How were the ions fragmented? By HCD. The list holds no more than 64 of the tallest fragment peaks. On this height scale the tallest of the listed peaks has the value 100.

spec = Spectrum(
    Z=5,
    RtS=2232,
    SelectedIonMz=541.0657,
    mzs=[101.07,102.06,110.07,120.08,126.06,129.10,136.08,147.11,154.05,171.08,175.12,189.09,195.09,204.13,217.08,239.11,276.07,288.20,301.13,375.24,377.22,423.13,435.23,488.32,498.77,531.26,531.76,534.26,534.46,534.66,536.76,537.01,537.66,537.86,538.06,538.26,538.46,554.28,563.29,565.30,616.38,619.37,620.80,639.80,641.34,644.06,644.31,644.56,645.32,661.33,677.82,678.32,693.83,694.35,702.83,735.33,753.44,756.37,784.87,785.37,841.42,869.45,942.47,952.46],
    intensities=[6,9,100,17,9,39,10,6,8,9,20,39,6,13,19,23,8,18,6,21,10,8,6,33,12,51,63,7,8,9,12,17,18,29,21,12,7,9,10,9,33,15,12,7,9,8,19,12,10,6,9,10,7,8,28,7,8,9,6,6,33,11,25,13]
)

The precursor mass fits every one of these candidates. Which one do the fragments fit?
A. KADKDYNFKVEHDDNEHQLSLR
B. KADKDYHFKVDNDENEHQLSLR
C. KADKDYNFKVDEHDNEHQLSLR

B
Ion types: b and y; matched: 9 for A, 13 for B and 9 for C.

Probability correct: 0.99
Fragment assignments: [(110.07, "immonium H"), (616.38, "y5"), (488.32, "y4"), (537.86, "precursor-NH3^5+i"), (375.24, "y3"), (538.06, "precursor-NH3^5+2i"), (175.12, "y1"), (537.66, "precursor-NH3^5"), (288.20, "y2"), (120.08, "immonium F"), (498.77, "y8^2"), (538.26, "precursor-NH3^5+3i"), (620.80, "y10^2"), (678.32, "y11^2+i"), (136.08, "immonium Y"), (563.29, "y9^2"), (377.22, "y6^2"), (677.82, "y11^2"), (102.06, "immonium E"), (554.28, "y9-H2O^2"), (753.44, "y6"), (735.33, "y12^2"), (785.37, "y13^2+i"), (101.07, "immonium Q"), (784.87, "y13^2")]